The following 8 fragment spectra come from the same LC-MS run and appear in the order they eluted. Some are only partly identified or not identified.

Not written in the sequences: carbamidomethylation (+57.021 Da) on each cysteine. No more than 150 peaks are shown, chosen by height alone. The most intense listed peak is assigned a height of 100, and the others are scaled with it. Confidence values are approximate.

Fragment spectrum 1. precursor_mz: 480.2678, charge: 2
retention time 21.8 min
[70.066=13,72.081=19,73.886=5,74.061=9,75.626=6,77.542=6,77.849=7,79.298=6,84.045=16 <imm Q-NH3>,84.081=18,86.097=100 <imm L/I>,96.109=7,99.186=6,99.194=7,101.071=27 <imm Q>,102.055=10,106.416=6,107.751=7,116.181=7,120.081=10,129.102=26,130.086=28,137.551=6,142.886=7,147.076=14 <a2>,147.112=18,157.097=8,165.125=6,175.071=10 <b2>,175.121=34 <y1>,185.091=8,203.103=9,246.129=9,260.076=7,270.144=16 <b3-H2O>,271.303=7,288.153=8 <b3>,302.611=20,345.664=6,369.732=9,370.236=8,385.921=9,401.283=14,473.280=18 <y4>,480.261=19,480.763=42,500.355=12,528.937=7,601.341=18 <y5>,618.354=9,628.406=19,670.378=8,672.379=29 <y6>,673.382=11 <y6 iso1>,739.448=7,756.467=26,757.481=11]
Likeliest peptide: SSLAQLQGR
How sure: firm
Mods: none
Formula: C39H70N14O14
Theoretical neutral mass: 958.5196 Da
Backbone bonds with an ion: 5 of 8
Residues the ladder does not order: L6-G8

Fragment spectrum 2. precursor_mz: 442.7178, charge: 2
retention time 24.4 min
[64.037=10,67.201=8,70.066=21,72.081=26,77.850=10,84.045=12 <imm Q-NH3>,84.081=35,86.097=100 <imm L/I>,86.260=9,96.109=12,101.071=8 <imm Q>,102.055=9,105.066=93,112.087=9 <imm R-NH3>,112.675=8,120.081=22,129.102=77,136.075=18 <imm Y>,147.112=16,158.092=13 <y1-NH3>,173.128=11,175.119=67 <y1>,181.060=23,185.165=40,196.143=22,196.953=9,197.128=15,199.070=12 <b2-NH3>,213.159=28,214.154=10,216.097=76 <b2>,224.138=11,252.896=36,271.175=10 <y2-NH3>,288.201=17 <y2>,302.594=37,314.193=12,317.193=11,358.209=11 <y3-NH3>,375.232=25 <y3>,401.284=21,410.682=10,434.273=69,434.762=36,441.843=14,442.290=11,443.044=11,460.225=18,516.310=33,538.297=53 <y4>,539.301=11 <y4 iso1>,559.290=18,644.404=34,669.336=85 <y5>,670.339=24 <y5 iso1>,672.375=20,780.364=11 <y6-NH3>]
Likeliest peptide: SQMYSLR
How sure: firm
Mods: none
Formula: C37H61N11O12S
Theoretical neutral mass: 883.4222 Da
Backbone bonds with an ion: 5 of 6
Residues the ladder does not order: S1-Q2

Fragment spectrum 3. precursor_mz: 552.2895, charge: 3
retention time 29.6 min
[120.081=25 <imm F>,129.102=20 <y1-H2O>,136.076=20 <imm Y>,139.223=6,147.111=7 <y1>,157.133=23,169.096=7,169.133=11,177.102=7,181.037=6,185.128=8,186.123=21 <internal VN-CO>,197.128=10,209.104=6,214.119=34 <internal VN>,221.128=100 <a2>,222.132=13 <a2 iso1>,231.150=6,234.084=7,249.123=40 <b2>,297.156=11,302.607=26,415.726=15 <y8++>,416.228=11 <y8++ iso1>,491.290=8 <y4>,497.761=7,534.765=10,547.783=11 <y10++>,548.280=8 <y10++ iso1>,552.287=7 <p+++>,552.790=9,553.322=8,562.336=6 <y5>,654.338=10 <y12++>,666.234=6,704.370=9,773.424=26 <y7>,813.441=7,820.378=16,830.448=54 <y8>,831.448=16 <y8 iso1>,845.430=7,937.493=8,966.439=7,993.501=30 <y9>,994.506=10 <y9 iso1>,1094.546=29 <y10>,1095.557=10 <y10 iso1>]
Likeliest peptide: TFVNVTYGPNASTRK
How sure: firm
Mods: none
Formula: C73H115N21O23
Theoretical neutral mass: 1653.8475 Da
Backbone bonds with an ion: 9 of 14
Residues the ladder does not order: T1-F2, N4-V5, P9-N10, S12-R14

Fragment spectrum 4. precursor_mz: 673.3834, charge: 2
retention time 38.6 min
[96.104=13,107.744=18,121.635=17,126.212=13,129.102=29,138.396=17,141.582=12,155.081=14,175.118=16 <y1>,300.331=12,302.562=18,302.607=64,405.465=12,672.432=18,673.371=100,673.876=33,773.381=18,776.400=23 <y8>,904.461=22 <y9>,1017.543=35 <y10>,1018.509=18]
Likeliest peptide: KSILQAAAVSMAR
How sure: good
Mods: none
Formula: C57H104N18O17S
Theoretical neutral mass: 1344.7548 Da
Backbone bonds with an ion: 4 of 12
Residues the ladder does not order: K1-I3, A6-A12

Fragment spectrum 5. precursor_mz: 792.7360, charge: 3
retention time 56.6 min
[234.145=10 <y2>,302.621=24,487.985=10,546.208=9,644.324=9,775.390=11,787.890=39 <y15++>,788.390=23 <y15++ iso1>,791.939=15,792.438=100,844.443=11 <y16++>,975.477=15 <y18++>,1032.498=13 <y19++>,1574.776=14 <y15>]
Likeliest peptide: ALQNFDLPQDHVYSVTVGASSK
How sure: tentative

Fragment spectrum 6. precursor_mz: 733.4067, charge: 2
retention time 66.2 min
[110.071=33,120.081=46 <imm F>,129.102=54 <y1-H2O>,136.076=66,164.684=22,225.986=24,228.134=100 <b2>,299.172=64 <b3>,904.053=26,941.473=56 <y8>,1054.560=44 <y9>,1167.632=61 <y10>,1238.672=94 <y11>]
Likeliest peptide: VQALLEEFFGGKK
How sure: good
Mods: none
Formula: C69H108N16O19
Theoretical neutral mass: 1464.7977 Da
Backbone bonds with an ion: 4 of 12
Residues the ladder does not order: V1-Q2, E6-K13

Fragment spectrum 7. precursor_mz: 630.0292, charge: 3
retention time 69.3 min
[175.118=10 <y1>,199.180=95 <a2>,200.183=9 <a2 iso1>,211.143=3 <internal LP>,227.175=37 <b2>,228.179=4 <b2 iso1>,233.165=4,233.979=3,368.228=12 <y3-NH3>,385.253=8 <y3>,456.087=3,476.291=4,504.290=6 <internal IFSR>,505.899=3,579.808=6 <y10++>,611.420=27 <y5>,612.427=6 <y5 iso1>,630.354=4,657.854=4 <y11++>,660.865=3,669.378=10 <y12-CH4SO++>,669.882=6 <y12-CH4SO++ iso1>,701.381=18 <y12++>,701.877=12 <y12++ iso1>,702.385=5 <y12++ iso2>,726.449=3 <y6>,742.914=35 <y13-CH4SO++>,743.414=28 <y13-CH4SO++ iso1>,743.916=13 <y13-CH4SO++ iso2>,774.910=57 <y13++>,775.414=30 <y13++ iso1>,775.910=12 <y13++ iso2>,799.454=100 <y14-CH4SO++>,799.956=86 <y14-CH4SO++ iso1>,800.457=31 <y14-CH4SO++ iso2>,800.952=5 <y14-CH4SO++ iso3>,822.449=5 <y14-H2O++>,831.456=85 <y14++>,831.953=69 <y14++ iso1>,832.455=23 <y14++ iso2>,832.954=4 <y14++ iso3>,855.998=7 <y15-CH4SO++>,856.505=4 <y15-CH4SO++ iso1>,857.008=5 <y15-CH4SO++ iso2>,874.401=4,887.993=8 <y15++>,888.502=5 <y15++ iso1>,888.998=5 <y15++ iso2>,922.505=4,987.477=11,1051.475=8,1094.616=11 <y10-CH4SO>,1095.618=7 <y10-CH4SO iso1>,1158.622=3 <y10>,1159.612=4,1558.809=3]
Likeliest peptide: LIIFSRPM[+15.9949]STDLLPIR
How sure: firm
Mods: oxidation on M8
Formula: C86H146N22O23S
Theoretical neutral mass: 1887.0652 Da
Backbone bonds with an ion: 10 of 15
Residues the ladder does not order: P7-T10, P14-I15

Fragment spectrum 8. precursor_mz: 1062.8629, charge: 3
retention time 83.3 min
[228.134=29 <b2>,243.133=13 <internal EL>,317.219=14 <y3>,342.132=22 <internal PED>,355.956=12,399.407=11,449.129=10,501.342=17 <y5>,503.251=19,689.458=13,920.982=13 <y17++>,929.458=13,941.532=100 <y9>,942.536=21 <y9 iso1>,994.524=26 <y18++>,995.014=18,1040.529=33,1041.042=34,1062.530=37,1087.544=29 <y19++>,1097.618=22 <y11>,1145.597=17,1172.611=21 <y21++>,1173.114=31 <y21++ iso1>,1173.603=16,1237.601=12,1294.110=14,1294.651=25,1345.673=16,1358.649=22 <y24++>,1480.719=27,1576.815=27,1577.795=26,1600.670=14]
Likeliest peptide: NLNEENEGLWFTREELDGVPEDVLAGLK
How sure: good
Mods: none
Formula: C140H216N36O49
Theoretical neutral mass: 3185.5517 Da
Backbone bonds with an ion: 10 of 27
Residues the ladder does not order: N1-L2, N3-E4, E5-E7, G8-L9, T12-D17, G18-V19, P20-V23, L24-A25, G26-K28

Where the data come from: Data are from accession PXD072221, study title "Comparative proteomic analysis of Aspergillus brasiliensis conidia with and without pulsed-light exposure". The origin of the sample is Aspergillus brasiliensis CBS 101740. The sample: strain: CBS 101740; material: conidia; treatment: untreated control; dose: 0 J/cm2. Protease for the digest: trypsin. Spectrometer: Q Exactive HF.